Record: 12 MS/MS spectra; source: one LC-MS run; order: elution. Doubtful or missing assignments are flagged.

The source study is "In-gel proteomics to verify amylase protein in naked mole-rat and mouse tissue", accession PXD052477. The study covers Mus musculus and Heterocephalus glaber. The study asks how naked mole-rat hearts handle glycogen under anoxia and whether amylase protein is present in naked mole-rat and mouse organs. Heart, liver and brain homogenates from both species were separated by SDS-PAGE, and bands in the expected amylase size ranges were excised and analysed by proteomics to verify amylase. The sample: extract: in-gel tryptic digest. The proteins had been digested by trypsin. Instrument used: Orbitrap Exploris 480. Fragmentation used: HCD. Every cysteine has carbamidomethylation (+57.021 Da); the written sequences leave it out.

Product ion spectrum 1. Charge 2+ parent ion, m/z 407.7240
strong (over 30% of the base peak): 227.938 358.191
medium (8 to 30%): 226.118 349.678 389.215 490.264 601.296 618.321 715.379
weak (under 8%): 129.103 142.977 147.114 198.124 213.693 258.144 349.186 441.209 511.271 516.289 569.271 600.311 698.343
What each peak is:
  358.191 y6^2
  715.379 y6
  490.264 y4
  618.321 y5
  601.296 y5-NH3
  349.678 y6-NH3^2
  226.118 internal PQ
  389.215 y3
  129.103 y1-H2O
  600.311 y5-H2O
  441.209 internal PQTN
  147.114 y1
  698.343 y6-NH3
  349.186 y6-H2O^2
  258.144 y2-NH3
  198.124 internal PQ-CO
  569.271 internal PQTNQ
Potential peptides:
* VPQTNQK | 95%
Molecular formula: C34H59N11O12
Monoisotopic mass: 813.4345 Da
Precursor error: -1.3 ppm
Residues the ladder does not order: N5-Q6

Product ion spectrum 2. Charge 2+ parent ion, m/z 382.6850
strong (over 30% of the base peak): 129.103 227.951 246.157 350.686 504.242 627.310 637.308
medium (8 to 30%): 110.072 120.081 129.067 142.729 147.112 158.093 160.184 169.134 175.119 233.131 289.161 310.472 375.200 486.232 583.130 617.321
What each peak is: no ion series assigned
Potential peptides: none found

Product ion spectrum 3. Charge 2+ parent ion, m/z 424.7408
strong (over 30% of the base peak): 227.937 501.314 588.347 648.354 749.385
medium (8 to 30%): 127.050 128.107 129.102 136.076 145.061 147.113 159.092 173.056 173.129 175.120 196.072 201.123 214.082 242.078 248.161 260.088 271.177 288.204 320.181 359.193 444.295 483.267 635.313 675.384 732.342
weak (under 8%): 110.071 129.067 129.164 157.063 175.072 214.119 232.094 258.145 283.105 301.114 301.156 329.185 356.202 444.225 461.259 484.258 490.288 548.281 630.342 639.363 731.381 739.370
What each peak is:
  648.354 y6
  173.129 a2
  129.102 y1-H2O
  248.161 y2
  201.123 b2
  147.113 y1
  359.193 b4
  490.288 y4
  258.145 b3
  630.342 y6-H2O
Potential peptides:
* VTGTLETK | 60%
* none of these | 40%
Looks chimeric with: DGSSGGVIR/2 at m/z 424.22, with b2 173.056, y1 175.120, b3 260.088, y2 288.204, y4 444.295, y5 501.314, y6 588.347, y7 675.384

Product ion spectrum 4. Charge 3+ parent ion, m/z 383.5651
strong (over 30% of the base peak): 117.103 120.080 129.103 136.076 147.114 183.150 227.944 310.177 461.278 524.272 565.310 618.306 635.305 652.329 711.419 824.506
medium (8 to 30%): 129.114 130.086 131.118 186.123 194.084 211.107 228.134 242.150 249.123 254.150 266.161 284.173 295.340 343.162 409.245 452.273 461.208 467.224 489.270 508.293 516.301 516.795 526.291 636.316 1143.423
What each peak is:
  711.419 y6
  461.278 y8^2
  129.103 y1-H2O
  824.506 y7
  147.114 y1
  211.107 b2-NH3
  228.134 b2
  130.086 y1-NH3
  516.795 y9-NH3^2
  452.273 y8-H2O^2
  284.173 y2
  516.301 y9-H2O^2
  508.293 y4-H2O
  266.161 y2-H2O
  526.291 y4
Potential peptides:
* VQPLGKELHK | 98%
Molecular formula: C52H89N15O14
Monoisotopic mass: 1147.6713 Da
Precursor error: +1.8 ppm
From protein: Apolipoprotein A-I (Apoa1, G5BQH5)
Residues the ladder does not order: V1-Q2, G5-K6, E7-L8

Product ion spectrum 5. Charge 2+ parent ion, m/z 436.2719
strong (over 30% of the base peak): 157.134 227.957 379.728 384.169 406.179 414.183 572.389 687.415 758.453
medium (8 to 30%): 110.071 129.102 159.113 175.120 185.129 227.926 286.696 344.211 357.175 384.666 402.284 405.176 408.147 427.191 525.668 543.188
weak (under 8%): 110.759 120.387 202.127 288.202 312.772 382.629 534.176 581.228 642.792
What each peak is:
  758.453 y7
  687.415 y6
  572.389 y5
  379.728 y7^2
  157.134 a2
  175.120 y1
  185.129 b2
  402.284 y3
  344.211 y6^2
  357.175 b4
  286.696 y5^2
Potential peptides:
* IADGIVKR | 95%
Molecular formula: C38H70N12O11
Monoisotopic mass: 870.5287 Da
Precursor error: +0.6 ppm
From protein: Aldo-keto reductase family 1 member C1 homolog isoform X1 (LOC101719086, A0AAX6PTS7)
Residues the ladder does not order: V6-K7

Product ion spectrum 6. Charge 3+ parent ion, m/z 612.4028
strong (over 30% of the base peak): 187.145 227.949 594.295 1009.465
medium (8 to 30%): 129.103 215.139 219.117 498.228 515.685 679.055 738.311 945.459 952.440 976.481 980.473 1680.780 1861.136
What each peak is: no ion series assigned
Potential peptides: not identified

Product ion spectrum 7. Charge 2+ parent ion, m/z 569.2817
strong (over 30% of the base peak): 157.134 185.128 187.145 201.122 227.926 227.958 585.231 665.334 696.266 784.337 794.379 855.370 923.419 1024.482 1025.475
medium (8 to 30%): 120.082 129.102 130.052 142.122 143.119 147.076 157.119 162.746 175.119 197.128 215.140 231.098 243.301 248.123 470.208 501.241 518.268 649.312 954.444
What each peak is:
  923.419 y7
  794.379 y6
  665.334 y5
  1024.482 y8
  187.145 a2
  215.140 b2
  501.241 y4-NH3
  175.119 y1
  518.268 y4
  120.082 imm. F
  197.128 b2-H2O
Potential peptides:
* LTEEFQNTR | 98%
Molecular formula: C48H76N14O18
Monoisotopic mass: 1136.5462 Da
Precursor error: +2.3 ppm
Residues the ladder does not order: Q6-T8

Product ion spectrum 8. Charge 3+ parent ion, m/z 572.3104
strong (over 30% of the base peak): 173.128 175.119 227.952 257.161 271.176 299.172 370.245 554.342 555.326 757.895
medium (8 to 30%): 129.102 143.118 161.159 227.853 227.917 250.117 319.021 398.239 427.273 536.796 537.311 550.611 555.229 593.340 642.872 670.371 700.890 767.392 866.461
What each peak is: no ion series assigned
Potential peptides: unassigned

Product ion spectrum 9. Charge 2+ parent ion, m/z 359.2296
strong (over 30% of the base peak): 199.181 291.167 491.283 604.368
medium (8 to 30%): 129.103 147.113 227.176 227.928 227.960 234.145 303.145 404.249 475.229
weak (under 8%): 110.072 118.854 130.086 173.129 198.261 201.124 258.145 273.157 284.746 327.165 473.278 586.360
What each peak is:
  491.283 y5
  199.181 a2
  604.368 y6
  291.167 y3
  404.249 y4
  234.145 y2
  129.103 y1-H2O
  147.113 y1
  227.176 b2
  201.124 internal LS
  173.129 internal LS-CO
  258.145 internal SLG
  273.157 y3-H2O
  586.360 y6-H2O
  130.086 y1-NH3
Potential peptides:
* LLSLGSK | 85%
* LLSISGK | 10%
Molecular formula: C32H60N8O10
Monoisotopic mass: 716.4432 Da
Precursor error: +2.0 ppm
Residues the ladder does not order: none

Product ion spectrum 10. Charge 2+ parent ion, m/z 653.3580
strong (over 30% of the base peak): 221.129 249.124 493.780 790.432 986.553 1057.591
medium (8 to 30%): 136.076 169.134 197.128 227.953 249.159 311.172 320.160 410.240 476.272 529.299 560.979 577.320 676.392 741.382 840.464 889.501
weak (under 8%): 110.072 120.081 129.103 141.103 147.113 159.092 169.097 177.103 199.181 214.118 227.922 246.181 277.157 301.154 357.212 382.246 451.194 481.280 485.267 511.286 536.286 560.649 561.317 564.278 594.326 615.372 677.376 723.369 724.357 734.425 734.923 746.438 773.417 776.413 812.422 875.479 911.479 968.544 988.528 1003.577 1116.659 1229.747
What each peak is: no ion series assigned
Potential peptides: no confident match

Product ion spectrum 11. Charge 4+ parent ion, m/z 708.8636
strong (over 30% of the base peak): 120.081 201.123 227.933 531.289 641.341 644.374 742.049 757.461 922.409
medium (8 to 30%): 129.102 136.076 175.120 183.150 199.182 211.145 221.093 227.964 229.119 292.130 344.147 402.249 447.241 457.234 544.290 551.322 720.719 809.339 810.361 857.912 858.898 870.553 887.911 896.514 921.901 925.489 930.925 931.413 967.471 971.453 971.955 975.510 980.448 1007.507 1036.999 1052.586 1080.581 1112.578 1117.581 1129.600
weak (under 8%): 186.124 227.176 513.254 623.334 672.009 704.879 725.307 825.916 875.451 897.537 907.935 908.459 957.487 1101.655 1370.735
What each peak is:
  120.081 imm. F
  742.049 y19^3
  136.076 imm. Y
  221.093 b2
  1112.578 y19^2
  1117.581 b20-H2O^2
  175.120 y1
  1080.581 y19-CH4SO^2
  1007.507 y17^2
  292.130 b3
  975.510 y17-CH4SO^2
  857.912 y14^2
  672.009 y17^3
  825.916 y14-CH4SO^2
Potential peptides:
* YGAFGLPITVVHVDRQTHM[Oxidation]LFGSDR | 60%
* none of these | 40%

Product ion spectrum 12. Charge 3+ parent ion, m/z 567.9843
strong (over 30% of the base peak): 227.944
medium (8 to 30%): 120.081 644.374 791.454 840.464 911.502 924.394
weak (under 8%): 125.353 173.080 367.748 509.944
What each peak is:
  644.374 y5
  840.464 b7
  911.502 b8
  791.454 y6
  120.081 imm. F
Potential peptides:
* LRLNVDEAFEQLVR | 60%
* none of these | 40%